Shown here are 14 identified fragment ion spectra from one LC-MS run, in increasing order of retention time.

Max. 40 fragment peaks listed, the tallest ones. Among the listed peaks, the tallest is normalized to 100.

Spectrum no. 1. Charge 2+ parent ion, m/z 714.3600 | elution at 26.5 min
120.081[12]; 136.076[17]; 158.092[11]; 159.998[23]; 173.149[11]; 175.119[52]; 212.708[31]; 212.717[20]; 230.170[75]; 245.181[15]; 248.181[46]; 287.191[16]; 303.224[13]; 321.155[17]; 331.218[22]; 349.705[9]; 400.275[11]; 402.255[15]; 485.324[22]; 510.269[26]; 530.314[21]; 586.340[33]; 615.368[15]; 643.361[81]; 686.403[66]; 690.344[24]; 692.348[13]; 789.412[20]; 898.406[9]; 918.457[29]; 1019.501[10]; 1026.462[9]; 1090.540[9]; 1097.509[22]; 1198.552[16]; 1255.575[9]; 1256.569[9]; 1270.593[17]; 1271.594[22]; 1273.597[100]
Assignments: 136.076 (immonium Y), 158.092 (y1-NH3), 175.119 (y1), 230.170 (whole tag), 303.224 (a1), 321.155 (y2-NH3), 331.218 (b1), 402.255 (b2), 510.269 (y4), 530.314 (b3), 690.344 (b4), 789.412 (b5), 898.406 (y7), 918.457 (b6), 1019.501 (b7), 1026.462 (y8), 1090.540 (b8), 1097.509 (y9)
Likeliest peptide: (tmt)-TAQC(cam)VETAYR
Certainty: 99%
Next best: nothing close
Modifications: a TMT 6/10/11-plex tag on the N-terminus and carbamidomethylation on C4
Elemental formula: C57[13C]4H99N16[15N]O20S
Share of listed intensity explained: 40%
Observed mass: 1426.705 Da
Residues the ladder does not order: none

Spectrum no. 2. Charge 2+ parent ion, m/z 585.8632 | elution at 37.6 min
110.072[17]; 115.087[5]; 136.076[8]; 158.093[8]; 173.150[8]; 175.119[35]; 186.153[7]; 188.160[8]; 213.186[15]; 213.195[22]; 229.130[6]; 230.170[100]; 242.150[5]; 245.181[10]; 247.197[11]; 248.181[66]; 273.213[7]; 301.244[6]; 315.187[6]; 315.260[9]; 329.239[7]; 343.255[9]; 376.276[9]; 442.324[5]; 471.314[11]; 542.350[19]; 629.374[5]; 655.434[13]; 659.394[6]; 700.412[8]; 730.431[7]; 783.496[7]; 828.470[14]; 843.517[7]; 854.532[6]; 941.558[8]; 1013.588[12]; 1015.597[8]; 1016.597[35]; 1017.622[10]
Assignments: 158.093 (y1-NH3), 175.119 (y1), 229.130 (y2-NH3), 230.170 (whole tag), 315.187 (y6 2+), 315.260 (a1), 343.255 (b1), 471.314 (b2), 542.350 (b3), 629.374 (y6), 655.434 (b4), 700.412 (y7), 783.496 (b5), 828.470 (y8), 854.532 (b6)
Likeliest peptide: (tmt)-IQAIQAAAR
Certainty: 99%
Next best: nothing close
Modifications: a TMT 6/10/11-plex tag on the N-terminus
Elemental formula: C48[13C]4H92N15[15N]O14
Share of listed intensity explained: 45%
Protein match: Probable phosphoketolase (Synpcc7942_2080, Q31LF9)
Location: 266-274
Observed mass: 1169.712 Da
Residues the ladder does not order: none

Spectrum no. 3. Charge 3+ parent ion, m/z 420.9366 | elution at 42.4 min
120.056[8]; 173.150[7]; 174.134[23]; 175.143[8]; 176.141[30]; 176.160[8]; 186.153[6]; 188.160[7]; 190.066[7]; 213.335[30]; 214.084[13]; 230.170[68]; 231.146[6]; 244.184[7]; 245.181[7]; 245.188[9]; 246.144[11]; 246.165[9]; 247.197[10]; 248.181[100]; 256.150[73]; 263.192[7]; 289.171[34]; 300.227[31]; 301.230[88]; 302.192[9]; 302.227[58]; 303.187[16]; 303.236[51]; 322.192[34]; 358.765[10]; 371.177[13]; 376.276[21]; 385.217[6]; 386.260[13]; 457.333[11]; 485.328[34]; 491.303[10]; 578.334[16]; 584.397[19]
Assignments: 230.170 (whole tag), 376.276 (y1), 386.260 (b2), 457.333 (a3), 485.328 (b3), 491.303 (y2), 578.334 (y3), 584.397 (b4)
Likeliest peptide: (tmt)-VGVVVSDK(tmt)
Certainty: 90%
Next best: nothing close
Modifications: a TMT 6/10/11-plex tag on the N-terminus and a TMT 6/10/11-plex tag on K8
Elemental formula: C51[13C]8H103N11[15N]2O16
Share of listed intensity explained: 21%
Protein match: Small ribosomal subunit protein uS17 (rpsQ, Q31L16)
Location: 7-14
Observed mass: 1259.788 Da
Residues the ladder does not order: V1-G2

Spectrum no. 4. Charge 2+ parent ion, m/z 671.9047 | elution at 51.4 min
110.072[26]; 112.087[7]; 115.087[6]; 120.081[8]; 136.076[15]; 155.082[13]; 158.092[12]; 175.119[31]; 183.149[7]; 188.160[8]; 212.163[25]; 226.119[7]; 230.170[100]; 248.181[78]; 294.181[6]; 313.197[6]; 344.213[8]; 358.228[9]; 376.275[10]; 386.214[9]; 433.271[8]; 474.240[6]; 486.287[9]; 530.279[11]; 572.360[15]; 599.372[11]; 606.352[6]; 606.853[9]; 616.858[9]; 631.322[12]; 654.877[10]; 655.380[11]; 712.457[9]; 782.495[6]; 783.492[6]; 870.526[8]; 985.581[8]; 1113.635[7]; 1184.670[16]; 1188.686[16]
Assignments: 112.087 (immonium R-NH3), 158.092 (y1-NH3), 175.119 (y1), 230.170 (whole tag), 358.228 (b1), 486.287 (b2), 599.372 (b3), 712.457 (b4), 783.492 (b5), 870.526 (b6), 985.581 (y9)
Likeliest peptide: (tmt)-QQLLASLQGR
Certainty: 99%
Next best: nothing close
Modifications: a TMT 6/10/11-plex tag on the N-terminus
Elemental formula: C55[13C]4H104N17[15N]O17
Share of listed intensity explained: 36%
Observed mass: 1341.795 Da
Residues the ladder does not order: L7-G9

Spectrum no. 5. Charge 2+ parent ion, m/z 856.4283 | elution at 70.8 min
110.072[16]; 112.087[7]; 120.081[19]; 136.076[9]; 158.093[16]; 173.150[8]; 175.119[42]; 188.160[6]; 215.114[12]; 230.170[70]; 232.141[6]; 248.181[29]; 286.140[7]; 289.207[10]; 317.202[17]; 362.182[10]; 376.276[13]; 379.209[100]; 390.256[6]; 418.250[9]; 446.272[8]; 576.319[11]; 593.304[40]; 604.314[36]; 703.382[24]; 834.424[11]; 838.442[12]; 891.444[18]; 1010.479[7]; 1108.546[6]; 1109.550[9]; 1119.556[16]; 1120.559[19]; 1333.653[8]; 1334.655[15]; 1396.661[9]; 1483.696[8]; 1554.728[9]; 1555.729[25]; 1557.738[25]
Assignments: 112.087 (immonium R-NH3), 120.081 (immonium F), 158.093 (y1-NH3), 175.119 (y1), 215.114 (y2-NH3), 230.170 (whole tag), 232.141 (y2), 286.140 (int(GEV)), 289.207 (a1), 317.202 (b1), 362.182 (y3-NH3), 379.209 (y3), 390.256 (a2), 418.250 (b2), 576.319 (a4), 593.304 (y5), 604.314 (b4), 703.382 (b5), 834.424 (b6), 891.444 (b7), 1108.546 (y10), 1119.556 (b9), 1120.559 (b9 M+1), 1333.653 (b11)
Likeliest peptide: (tmt)-STGEVMGIDVDFGR
Certainty: 99%
Next best: nothing close
Modifications: a TMT 6/10/11-plex tag on the N-terminus
Elemental formula: C70[13C]4H119N18[15N]O25S
Share of listed intensity explained: 71%
Protein match: Carbamoyl phosphate synthase large chain (carB, Q31QC6)
Location: 936-949
Observed mass: 1710.842 Da
Residues the ladder does not order: G3-E4, I8-D9, V10-D11

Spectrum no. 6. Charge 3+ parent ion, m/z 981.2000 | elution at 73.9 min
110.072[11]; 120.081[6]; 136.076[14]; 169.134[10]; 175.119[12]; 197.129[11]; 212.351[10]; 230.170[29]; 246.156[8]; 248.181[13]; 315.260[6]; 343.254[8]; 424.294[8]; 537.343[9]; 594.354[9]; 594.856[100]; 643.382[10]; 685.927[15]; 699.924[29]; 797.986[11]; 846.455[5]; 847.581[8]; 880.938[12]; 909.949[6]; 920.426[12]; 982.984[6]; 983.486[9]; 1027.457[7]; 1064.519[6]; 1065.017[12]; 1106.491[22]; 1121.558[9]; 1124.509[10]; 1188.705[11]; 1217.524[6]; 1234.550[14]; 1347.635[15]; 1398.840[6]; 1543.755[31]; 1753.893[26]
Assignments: 120.081 (immonium F), 169.134 (int(PV-CO)), 175.119 (y1), 197.129 (int(PV)), 230.170 (whole tag), 246.156 (y2), 315.260 (a1), 343.254 (b1), 424.294 (b3 2+), 537.343 (b5 2+), 594.856 (b6 2+), 643.382 (b7 2+), 699.924 (b8 2+), 797.986 (b10 2+), 847.581 (b3), 920.426 (y8), 1106.491 (y10), 1188.705 (b6), 1217.524 (y11-NH3), 1234.550 (y11), 1347.635 (y12), 1398.840 (b8), 1543.755 (y14), 1753.893 (y16)
Likeliest peptide: (tmt)-IFK(tmt)PEDPLPVLQGEGTC(cam)NLEAR
Certainty: 99%
Next best: nothing close
Modifications: a TMT 6/10/11-plex tag on the N-terminus, a TMT 6/10/11-plex tag on K3 and carbamidomethylation on C17
Elemental formula: C125[13C]8H215N31[15N]2O39S
Share of listed intensity explained: 73%
Observed mass: 2940.578 Da
Residues the ladder does not order: F2-K3, P4-E5, P9-V10, G13-E14, G15-E20

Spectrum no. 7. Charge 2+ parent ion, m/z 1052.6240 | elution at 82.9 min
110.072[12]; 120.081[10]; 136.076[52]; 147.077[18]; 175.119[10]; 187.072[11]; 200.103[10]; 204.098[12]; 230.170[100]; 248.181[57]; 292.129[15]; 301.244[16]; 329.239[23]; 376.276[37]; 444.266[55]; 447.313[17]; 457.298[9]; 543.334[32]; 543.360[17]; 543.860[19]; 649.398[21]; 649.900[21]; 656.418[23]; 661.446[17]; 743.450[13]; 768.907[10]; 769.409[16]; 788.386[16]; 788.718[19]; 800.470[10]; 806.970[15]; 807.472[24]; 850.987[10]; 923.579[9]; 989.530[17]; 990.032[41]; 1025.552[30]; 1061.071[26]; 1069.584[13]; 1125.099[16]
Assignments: 136.076 (immonium Y), 230.170 (whole tag), 301.244 (a1), 329.239 (b1), 376.276 (y1), 444.266 (b2), 447.313 (y2), 543.334 (b3), 656.418 (b4), 661.446 (y4), 743.450 (b5), 800.470 (b6), 923.579 (y6)
Likeliest peptide: (tmt)-VDVISGPGNIYVTLAK(tmt)
Certainty: 99%
Next best: nothing close
Modifications: a TMT 6/10/11-plex tag on the N-terminus and a TMT 6/10/11-plex tag on K16
Elemental formula: C91[13C]8H164N20[15N]2O27
Share of listed intensity explained: 45%
Protein match: Histidinol dehydrogenase (hisD, Q5MZ26)
Location: 207-222
Observed mass: 2103.233 Da
Residues the ladder does not order: P7-I10, Y11-V12, T13-L14

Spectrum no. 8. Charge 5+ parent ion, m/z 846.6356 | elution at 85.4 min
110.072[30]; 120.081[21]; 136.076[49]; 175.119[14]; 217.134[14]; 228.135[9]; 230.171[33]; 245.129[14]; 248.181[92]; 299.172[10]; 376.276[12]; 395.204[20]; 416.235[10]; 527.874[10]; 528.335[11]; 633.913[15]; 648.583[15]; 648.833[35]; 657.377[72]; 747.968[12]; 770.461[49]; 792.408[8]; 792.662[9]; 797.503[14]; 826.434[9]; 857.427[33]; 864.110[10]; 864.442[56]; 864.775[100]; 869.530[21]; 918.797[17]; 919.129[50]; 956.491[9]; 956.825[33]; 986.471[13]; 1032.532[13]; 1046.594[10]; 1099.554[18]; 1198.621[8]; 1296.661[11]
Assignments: 110.072 (immonium H), 120.081 (immonium F), 136.076 (immonium Y), 175.119 (y1), 228.135 (int(AGV)), 230.171 (whole tag), 395.204 (y3), 528.335 (b4), 657.377 (b5), 770.461 (b6), 857.427 (y7), 869.530 (b7), 986.471 (y8), 1099.554 (y9), 1198.621 (y10)
Likeliest peptide: (tmt)-AAGVEIVLPFAPGRGDATAEQTDTESFAVLEPIHDGYR
Certainty: 90%
Next best: nothing close
Modifications: a TMT 6/10/11-plex tag on the N-terminus
Elemental formula: C185[13C]4H291N48[15N]O61
Share of listed intensity explained: 41%
Protein match: Catalase-peroxidase (katG, Q31MN3)
Location: 539-576
Observed mass: 4228.142 Da
Residues the ladder does not order: A1-V4, L8-A28, P32-D35, G36-Y37

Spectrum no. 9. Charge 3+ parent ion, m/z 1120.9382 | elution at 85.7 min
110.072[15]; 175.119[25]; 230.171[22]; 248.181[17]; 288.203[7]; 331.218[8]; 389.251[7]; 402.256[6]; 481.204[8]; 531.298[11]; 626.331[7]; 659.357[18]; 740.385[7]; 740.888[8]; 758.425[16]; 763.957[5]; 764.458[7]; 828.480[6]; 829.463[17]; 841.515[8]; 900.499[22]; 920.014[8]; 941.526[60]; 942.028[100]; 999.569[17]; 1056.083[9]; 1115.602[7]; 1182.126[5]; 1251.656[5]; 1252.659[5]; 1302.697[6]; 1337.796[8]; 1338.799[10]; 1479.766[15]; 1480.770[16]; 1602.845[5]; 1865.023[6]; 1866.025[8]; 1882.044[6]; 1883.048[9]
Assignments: 110.072 (immonium H), 175.119 (y1), 230.171 (whole tag), 288.203 (y2), 331.218 (b1), 389.251 (y3), 402.256 (b2), 481.204 (int(HDLD)), 531.298 (b3), 626.331 (b10 2+), 659.357 (b4), 740.385 (b12 2+), 740.888 (b12 2+ M+1), 758.425 (b5), 763.957 (y13 2+), 764.458 (y13 2+ M+1), 828.480 (y14 2+), 829.463 (b6), 841.515 (y7), 900.499 (b7), 941.526 (y16 2+), 942.028 (y16 2+ M+1), 999.569 (b8), 1251.656 (b10), 1252.659 (b10 M+1), 1337.796 (y11-NH3), 1338.799 (y11-NH3 M+1), 1479.766 (b12), 1480.770 (b12 M+1), 1865.023 (y16-NH3), 1866.025 (y16-NH3 M+1), 1882.044 (y16), 1883.048 (y16 M+1)
Likeliest peptide: (tmt)-TAEQVAAVHDLDPEEATPFIRPILETLR
Certainty: 99%
Next best: nothing close
Modifications: a TMT 6/10/11-plex tag on the N-terminus
Elemental formula: C147[13C]4H243N38[15N]O47
Share of listed intensity explained: 90%
Protein match: Uroporphyrinogen decarboxylase (hemE, P16891)
Location: 106-133
Observed mass: 3359.793 Da
Residues the ladder does not order: H9-D10, L11-D12, P13-E14, A16-R21, P22-E25

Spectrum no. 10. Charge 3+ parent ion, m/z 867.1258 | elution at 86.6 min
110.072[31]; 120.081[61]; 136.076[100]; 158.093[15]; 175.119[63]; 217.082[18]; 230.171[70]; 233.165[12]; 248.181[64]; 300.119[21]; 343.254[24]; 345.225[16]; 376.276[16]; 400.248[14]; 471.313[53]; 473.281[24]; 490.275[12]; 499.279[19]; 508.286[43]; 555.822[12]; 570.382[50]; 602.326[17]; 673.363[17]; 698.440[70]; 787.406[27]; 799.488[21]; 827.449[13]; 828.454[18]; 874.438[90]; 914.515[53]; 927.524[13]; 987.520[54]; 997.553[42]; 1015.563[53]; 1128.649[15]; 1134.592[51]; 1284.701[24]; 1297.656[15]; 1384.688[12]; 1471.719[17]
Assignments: 120.081 (immonium F), 136.076 (immonium Y), 158.093 (y1-NH3), 175.119 (y1), 217.082 (int(TD)), 230.171 (whole tag), 343.254 (b1), 345.225 (y3), 471.313 (b2), 473.281 (y4), 570.382 (b3), 602.326 (y5), 673.363 (y6), 698.440 (b4), 787.406 (y7), 799.488 (b5), 874.438 (y8), 914.515 (b6), 987.520 (y9), 997.553 (b7-H2O), 1015.563 (b7), 1128.649 (b8), 1134.592 (y10), 1284.701 (b10-H2O), 1297.656 (y11), 1384.688 (y12), 1471.719 (y13)
Likeliest peptide: (tmt)-IQVQTDTLSSYFISNAEQGIR
Certainty: 99%
Next best: nothing close
Modifications: a TMT 6/10/11-plex tag on the N-terminus
Elemental formula: C111[13C]4H184N29[15N]O38
Share of listed intensity explained: 79%
Protein match: Uncharacterized protein (Synpcc7942_0422, Q31R65)
Location: 52-72
Observed mass: 2598.356 Da
Residues the ladder does not order: G19-I20

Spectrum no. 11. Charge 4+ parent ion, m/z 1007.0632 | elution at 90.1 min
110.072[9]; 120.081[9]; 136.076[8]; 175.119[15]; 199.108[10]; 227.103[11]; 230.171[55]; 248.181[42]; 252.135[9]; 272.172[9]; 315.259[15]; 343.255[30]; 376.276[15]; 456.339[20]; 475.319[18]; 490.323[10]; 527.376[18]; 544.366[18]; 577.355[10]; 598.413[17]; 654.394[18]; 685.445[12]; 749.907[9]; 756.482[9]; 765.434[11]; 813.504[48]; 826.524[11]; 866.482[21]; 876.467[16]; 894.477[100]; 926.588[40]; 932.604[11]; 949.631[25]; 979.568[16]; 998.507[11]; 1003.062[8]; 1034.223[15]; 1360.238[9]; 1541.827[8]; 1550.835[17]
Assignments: 175.119 (y1), 199.108 (int(PT)), 230.171 (whole tag), 272.172 (y2), 315.259 (a1), 343.255 (b1), 456.339 (b2), 475.319 (y8 2+), 527.376 (b3), 598.413 (b4), 654.394 (y11 2+), 685.445 (b5), 756.482 (b6), 813.504 (b7), 926.588 (b8), 932.604 (y8-NH3), 949.631 (y8), 1541.827 (y29-NH3 2+)
Likeliest peptide: (tmt)-ILAASAGLPTAVLESALRDNPAGNADEQTPIVLVRPR
Certainty: 90%
Next best: nothing close
Modifications: a TMT 6/10/11-plex tag on the N-terminus
Elemental formula: C173[13C]4H299N50[15N]O55
Share of listed intensity explained: 49%
Observed mass: 4024.224 Da
Residues the ladder does not order: P9-D26, E27-T29, P30-R35

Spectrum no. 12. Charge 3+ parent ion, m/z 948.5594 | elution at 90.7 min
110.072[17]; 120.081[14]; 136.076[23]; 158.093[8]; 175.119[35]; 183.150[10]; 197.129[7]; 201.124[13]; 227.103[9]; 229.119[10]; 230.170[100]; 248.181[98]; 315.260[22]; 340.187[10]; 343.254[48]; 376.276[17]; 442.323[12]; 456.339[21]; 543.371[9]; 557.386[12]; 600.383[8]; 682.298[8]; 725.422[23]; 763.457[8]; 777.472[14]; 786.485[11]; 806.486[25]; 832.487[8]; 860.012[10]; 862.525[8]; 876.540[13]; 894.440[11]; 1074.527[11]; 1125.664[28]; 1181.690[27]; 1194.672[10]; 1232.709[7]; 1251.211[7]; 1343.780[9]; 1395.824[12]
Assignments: 136.076 (immonium Y), 158.093 (y1-NH3), 175.119 (y1), 230.170 (whole tag), 315.260 (a1), 340.187 (int(EPI)), 343.254 (b1), 456.339 (b2), 557.386 (b3), 777.472 (b5), 786.485 (y8), 806.486 (y13 2+), 860.012 (b12 2+), 876.540 (b6), 1125.664 (y11), 1194.672 (y21 2+), 1232.709 (b10), 1251.211 (y22 2+)
Likeliest peptide: (tmt)-LITYGVLAGDK(tmt)EPIESIGLLGAR
Certainty: 90%
Next best: nothing close
Modifications: a TMT 6/10/11-plex tag on the N-terminus and a TMT 6/10/11-plex tag on K11
Elemental formula: C124[13C]8H221N29[15N]2O37
Share of listed intensity explained: 54%
Protein match: Allophycocyanin alpha-B chain (syc1273_d, P11390)
Location: 91-113
Observed mass: 2842.656 Da
Residues the ladder does not order: Y4-G5, L7-D10, K11-E12, P13-E15, S16-A22

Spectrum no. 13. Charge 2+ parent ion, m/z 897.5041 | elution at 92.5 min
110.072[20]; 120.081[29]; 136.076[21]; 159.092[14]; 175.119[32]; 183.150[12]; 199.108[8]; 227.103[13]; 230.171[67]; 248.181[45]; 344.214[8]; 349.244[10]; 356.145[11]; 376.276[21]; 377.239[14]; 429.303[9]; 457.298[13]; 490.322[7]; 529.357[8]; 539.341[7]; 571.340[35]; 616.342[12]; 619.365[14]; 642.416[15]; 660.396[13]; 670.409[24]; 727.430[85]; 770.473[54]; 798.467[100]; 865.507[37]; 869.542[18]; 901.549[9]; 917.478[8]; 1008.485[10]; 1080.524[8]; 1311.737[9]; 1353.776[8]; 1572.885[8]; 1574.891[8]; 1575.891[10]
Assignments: 120.081 (immonium F), 175.119 (y1), 230.171 (whole tag), 349.244 (a1), 377.239 (b1), 490.322 (b2), 619.365 (b3), 865.507 (prec-CH4SO 2+), 1353.776 (y12-CH4SO)
Likeliest peptide: (tmt)-FLELM(ox)TEVQGLLR
Certainty: 90%
Next best: nothing close
Modifications: a TMT 6/10/11-plex tag on the N-terminus and oxidation on M5
Elemental formula: C78[13C]4H137N18[15N]O23S
Share of listed intensity explained: 26%
Observed mass: 1792.994 Da
Residues the ladder does not order: L4-L12

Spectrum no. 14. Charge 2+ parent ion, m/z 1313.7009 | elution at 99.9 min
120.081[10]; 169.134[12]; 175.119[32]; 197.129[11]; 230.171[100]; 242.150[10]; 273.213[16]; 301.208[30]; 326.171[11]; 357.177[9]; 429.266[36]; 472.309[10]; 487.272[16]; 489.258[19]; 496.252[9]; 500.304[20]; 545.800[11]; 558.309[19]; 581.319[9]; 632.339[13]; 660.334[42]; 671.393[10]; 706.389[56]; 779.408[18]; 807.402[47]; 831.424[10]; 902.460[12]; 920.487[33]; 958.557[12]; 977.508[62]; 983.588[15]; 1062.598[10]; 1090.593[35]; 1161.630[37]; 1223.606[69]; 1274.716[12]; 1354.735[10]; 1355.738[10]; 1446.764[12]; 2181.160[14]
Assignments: 175.119 (y1), 230.171 (whole tag), 273.213 (a1), 301.208 (b1), 487.272 (b3), 558.309 (b4), 671.393 (b5), 831.424 (b6), 902.460 (b7), 983.588 (y9), 1354.735 (y13), 1355.738 (y13 M+1)
Likeliest peptide: (tmt)-AGEAIC(cam)AIAADANADLLILGSPDR
Certainty: 90%
Next best: nothing close
Modifications: a TMT 6/10/11-plex tag on the N-terminus and carbamidomethylation on C6
Elemental formula: C109[13C]4H189N30[15N]O38S
Share of listed intensity explained: 30%
Observed mass: 2625.387 Da
Residues the ladder does not order: G2-E3, I8-D11, A12-D15, L16-D23
Another precursor seems to contribute: (tmt)-AQAC(cam)FLGLAIGDALGAPVEFQK(tmt)PGSFEPITGYR/3 at m/z 1313.71, with 429.266 (b2), 496.252 (y4), 500.304 (b3), 660.334 (b4), 706.389 (y6), 807.402 (b5), 920.487 (b6), 977.508 (b7), 1090.593 (b8), 1161.630 (b9), 1223.606 (y11), 1274.716 (b10), 1446.764 (b12), 2181.160 (y17)

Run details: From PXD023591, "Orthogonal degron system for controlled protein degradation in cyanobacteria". The sample material stems from Synechococcus elongatus PCC 7942 = FACHB-805. Sample conditions: strain: PCC 7942; method: TMT labelling, nanoLC-MS/MS Q Exactive HF-X, HCD DDA; mixed conditions: uninduced, 2 h induced, 4 h induced degron system (3 replicates each). The peptides come from proteins digested with trypsin.